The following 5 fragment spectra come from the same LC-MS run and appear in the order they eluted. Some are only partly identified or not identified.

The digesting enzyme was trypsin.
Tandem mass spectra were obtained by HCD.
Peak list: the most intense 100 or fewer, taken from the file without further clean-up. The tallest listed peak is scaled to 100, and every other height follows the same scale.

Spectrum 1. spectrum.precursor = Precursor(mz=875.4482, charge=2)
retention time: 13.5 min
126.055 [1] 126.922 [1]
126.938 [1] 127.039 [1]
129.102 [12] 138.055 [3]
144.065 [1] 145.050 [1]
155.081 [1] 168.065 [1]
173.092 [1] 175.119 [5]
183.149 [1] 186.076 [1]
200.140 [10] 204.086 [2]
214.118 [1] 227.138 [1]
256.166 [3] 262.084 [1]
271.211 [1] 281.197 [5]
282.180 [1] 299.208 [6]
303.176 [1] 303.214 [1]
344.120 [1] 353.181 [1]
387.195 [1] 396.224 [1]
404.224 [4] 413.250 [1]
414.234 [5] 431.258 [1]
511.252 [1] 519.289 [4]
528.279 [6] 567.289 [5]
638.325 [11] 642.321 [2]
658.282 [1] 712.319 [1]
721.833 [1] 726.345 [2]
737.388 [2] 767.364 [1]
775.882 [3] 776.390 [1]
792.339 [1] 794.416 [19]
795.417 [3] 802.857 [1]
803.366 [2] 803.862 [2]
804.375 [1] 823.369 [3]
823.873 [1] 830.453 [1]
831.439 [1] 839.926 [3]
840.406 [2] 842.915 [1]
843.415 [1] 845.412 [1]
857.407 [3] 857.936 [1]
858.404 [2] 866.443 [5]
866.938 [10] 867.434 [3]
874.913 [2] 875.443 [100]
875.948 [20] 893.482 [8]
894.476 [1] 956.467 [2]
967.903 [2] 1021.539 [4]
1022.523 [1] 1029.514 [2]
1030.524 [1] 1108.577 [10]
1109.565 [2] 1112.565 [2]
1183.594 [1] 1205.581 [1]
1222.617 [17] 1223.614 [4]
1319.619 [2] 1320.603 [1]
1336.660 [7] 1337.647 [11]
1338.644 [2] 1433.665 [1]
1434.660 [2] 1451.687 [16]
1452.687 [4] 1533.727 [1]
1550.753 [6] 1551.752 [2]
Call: AKVNN[+0.9840]NSQVGVAYTQR, probability 0.70 or AKVN[+0.9840]NNSQVGVAYTQR, probability 0.25
Positional isomers that this scan does not fully resolve.
Ions assigned for the first candidate: y1 (175.119) | b2 (200.140) | int VN (214.118) | int VGV (256.166) | a3 (271.211) | b3-H2O (281.197) | b3-NH3 (282.180) | b3 (299.208) | y2 (303.176) | int NN[+0.9840]N (344.120) | y3-NH3 (387.195) | b4-NH3 (396.224) | y3 (404.224) | b4 (413.250) | b5-NH3 (511.252) | b5 (528.279) | y4 (567.289) | y5 (638.325) | b6 (642.321) | b7-NH3 (712.319) | y13^2+ (726.345) | y6 (737.388) | y14-NH3^2+ (767.364) | y14^2+ (775.882) | y14^2+ 13C (776.390) | y7 (794.416) | y7 13C (795.417) | y15^2+ (839.926) | b8 (857.407) | b8 13C (858.404) | parent-H2O^2+ (866.443) | parent-NH3^2+ (866.938) | parent-NH3^2+ 13C (867.434) | parent^2+ (875.443) | parent^2+ 13C (875.948) | y8 (893.482) | b9 (956.467) | y9 (1021.539) | y10 (1108.577) | b11 (1112.565) | b12 (1183.594) | y11-NH3 (1205.581) | y11 (1222.617) | y11 13C (1223.614) | y12-H2O (1319.619) | y12-NH3 (1320.603) | y12 (1337.647) | y12 13C (1338.644) | y13-H2O (1433.665) | y13-NH3 (1434.660) | y13 (1451.687) | y13 13C (1452.687) | y14-NH3 (1533.727) | y14 (1550.753) | y14 13C (1551.752)

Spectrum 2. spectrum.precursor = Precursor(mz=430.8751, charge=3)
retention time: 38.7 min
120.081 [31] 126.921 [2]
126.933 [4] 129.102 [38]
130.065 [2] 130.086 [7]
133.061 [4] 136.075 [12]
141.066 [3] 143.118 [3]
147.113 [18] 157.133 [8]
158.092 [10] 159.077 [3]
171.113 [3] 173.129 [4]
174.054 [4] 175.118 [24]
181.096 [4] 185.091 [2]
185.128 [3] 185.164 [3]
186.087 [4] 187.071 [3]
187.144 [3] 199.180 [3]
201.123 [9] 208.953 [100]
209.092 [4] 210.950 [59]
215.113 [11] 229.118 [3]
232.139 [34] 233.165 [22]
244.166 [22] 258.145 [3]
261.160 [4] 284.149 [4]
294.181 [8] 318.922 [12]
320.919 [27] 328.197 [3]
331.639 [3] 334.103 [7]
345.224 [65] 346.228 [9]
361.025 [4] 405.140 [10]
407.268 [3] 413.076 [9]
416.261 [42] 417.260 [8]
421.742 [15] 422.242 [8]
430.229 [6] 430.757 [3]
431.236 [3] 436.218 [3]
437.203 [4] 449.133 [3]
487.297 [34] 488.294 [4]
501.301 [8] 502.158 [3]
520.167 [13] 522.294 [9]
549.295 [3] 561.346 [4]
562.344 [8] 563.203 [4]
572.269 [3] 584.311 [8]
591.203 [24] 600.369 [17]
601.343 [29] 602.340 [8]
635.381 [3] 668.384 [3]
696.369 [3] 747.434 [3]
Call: ADW[+31.9898]DAVNAAIGR, probability 0.45 or ADW[+31.9898]DAVNAALGR, probability 0.45
I/L variants: identical fragment masses.
Ions assigned for the first candidate: y1-NH3 (158.092) | a2 (159.077) | y1 (175.118) | b2 (187.071) | y2-NH3 (215.113) | y2 (232.139) | y3-NH3 (328.197) | y3 (345.224) | y3 13C (346.228) | b3 (405.140) | y4 (416.261) | y4 13C (417.260) | y5 (487.297) | b4-H2O (502.158) | b4 (520.167) | y6-NH3 (584.311) | b5 (591.203) | y6 (601.343)

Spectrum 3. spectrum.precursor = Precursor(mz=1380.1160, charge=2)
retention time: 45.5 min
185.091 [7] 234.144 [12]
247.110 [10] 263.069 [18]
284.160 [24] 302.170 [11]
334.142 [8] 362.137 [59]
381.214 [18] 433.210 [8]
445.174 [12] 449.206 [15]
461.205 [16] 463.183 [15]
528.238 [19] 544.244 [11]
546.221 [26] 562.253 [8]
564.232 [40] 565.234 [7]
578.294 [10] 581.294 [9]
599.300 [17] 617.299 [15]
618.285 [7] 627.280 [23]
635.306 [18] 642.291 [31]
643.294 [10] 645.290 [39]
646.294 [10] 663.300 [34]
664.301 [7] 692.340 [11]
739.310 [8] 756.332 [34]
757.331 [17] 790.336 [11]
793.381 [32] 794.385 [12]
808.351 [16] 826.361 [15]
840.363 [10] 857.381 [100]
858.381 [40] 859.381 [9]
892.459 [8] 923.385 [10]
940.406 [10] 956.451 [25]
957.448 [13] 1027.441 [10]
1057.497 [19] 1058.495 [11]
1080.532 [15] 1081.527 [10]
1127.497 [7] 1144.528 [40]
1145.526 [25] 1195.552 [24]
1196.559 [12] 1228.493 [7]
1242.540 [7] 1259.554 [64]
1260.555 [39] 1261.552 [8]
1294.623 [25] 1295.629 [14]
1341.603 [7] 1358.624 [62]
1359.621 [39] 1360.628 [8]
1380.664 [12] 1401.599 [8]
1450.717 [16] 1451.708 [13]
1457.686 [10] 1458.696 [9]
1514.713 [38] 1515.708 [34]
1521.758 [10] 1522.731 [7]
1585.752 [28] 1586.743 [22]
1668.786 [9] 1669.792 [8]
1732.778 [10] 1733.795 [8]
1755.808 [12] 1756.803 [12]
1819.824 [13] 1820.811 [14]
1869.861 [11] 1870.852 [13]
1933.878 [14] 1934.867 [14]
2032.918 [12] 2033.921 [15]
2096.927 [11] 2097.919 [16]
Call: TTVMDVYNSM[+31.9898]AGVVDSTVTNNM[+15.9949]FSK, probability 0.80 or something unlisted, probability 0.20
Ions assigned: b2-H2O (185.091) | y2 (234.144) | b3-H2O (284.160) | b3 (302.170) | y3 (381.214) | b4 (433.210) | y5-CH4SO (578.294) | y5 (642.291) | y5 13C (643.294) | y6-NH3 (739.310) | y6 (756.332) | y6 13C (757.331) | y15^2+ (793.381) | y7 (857.381) | y7 13C (858.381) | y7 13C2 (859.381) | y8 (956.451) | y8 13C (957.448) | y9 (1057.497) | y9 13C (1058.495) | y10-CH4SO (1080.532) | y10-CH4SO 13C (1081.527) | y10-NH3 (1127.497) | y10 (1144.528) | y10 13C (1145.526) | y11-CH4SO (1195.552) | y11-CH4SO 13C (1196.559) | b11-NH3 (1228.493) | y11 (1259.554) | y11 13C (1260.555) | y11 13C2 (1261.552) | y12-CH4SO (1294.623) | y12-CH4SO 13C (1295.629) | y12-NH3 (1341.603) | y12 (1358.624) | y12 13C (1359.621) | y12 13C2 (1360.628) | b13 (1401.599) | y14-CH4SO (1450.717) | y14-CH4SO 13C (1451.708) | y13 (1457.686) | y13 13C (1458.696) | y14 (1514.713) | y14 13C (1515.708) | y15-CH4SO (1521.758) | y15 (1585.752) | y15 13C (1586.743)

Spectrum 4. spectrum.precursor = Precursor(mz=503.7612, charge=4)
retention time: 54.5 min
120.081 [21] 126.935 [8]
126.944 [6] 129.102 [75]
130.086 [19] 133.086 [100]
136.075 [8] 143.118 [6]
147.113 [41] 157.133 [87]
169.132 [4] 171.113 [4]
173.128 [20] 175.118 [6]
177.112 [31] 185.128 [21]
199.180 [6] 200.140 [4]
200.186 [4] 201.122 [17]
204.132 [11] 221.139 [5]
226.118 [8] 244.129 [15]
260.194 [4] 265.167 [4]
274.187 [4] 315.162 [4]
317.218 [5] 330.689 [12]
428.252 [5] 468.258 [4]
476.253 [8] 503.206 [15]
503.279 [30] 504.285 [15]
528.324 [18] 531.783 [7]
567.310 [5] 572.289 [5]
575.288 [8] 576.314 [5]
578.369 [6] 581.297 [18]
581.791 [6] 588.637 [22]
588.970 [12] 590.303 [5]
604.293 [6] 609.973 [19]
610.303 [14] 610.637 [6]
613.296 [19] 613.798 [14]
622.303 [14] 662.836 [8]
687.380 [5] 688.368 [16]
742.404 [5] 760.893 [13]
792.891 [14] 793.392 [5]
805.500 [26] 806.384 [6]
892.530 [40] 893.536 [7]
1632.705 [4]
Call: AIDKM[+15.9949]IVM[+31.9898]GSKMDGNLLK, probability 0.35 or something unlisted, probability 0.65
Ions assigned: y1-H2O (129.102) | y1-NH3 (130.086) | y1 (147.113) | a2 (157.133) | b2 (185.128) | y2 (260.194) | b4 (428.252) | y10^2+ (531.783) | b5 (575.288) | y11-H2O^2+ (604.293) | y16^3+ (609.973) | y16^3+ 13C (610.303) | y16^3+ 13C2 (610.637) | y11^2+ (613.296) | y11^2+ 13C (613.798) | y12^2+ (662.836) | b6 (688.368) | y14-CH4SO^2+ (760.893) | y14^2+ (792.891) | y14^2+ 13C (793.392)

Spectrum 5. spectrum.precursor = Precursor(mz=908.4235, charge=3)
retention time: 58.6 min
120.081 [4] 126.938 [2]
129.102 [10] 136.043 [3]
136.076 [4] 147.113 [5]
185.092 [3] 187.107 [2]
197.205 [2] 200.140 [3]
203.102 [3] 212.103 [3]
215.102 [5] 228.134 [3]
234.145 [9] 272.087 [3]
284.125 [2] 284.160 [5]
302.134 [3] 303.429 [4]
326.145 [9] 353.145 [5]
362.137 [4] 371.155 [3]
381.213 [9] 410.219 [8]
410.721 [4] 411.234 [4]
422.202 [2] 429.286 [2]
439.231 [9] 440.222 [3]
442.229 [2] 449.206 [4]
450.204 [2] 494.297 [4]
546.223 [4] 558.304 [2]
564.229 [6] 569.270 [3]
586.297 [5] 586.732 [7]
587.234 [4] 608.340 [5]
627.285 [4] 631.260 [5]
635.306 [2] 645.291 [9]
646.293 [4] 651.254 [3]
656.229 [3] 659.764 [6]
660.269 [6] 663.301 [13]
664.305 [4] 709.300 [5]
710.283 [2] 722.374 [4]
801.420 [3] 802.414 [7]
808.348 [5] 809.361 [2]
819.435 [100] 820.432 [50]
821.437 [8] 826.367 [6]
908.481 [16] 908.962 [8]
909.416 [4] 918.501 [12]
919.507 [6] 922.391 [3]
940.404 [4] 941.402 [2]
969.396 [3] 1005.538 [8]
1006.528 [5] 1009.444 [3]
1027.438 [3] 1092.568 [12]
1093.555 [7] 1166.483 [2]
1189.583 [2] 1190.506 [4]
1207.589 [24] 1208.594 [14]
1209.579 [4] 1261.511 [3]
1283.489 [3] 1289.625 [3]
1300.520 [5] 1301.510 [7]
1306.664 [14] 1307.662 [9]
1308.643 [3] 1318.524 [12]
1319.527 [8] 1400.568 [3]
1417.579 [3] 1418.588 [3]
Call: TTVM[+15.9949]DVYNSM[+31.9898]AGVVDSSVPNNLFSK, probability 0.90
Ions assigned: imm F (120.081) | y1-H2O (129.102) | imm Y (136.076) | y1 (147.113) | b2-H2O (185.092) | int SV (187.107) | int NL-CO (200.140) | b2 (203.102) | int PN (212.103) | int DV (215.102) | int NL (228.134) | y2 (234.145) | int VDS-H2O (284.125) | b3-H2O (284.160) | int VDS (302.134) | int PNN (326.145) | int VM[+15.9949]D (362.137) | y3 (381.213) | y7^2+ (410.219) | y7^2+ 13C (410.721) | int PNNL (439.231) | b4 (449.206) | y4 (494.297) | b5-H2O (546.223) | b5 (564.229) | int PNNLF (586.297) | y5 (608.340) | a6 (635.306) | b6-H2O (645.291) | b6-H2O 13C (646.293) | b6 (663.301) | b6 13C (664.305) | y6 (722.374) | y7-H2O (801.420) | y7-NH3 (802.414) | b7-H2O (808.348) | y7 (819.435) | y7 13C (820.432) | y7 13C2 (821.437) | b7 (826.367) | y8 (918.501) | y8 13C (919.507) | b8-H2O (922.391) | b8 (940.404) | b8 13C (941.402) | y9 (1005.538) | b9 (1027.438) | y10 (1092.568) | y11-H2O (1189.583) | y11 (1207.589) | y11 13C (1208.594) | b11 (1261.511) | y12-NH3 (1289.625) | b12-H2O (1300.520) | b12-NH3 (1301.510) | y12 (1306.664) | y12 13C (1307.662) | b12 (1318.524) | b12 13C (1319.527) | b13-NH3 (1400.568) | b13 (1417.579) | b13 13C (1418.588)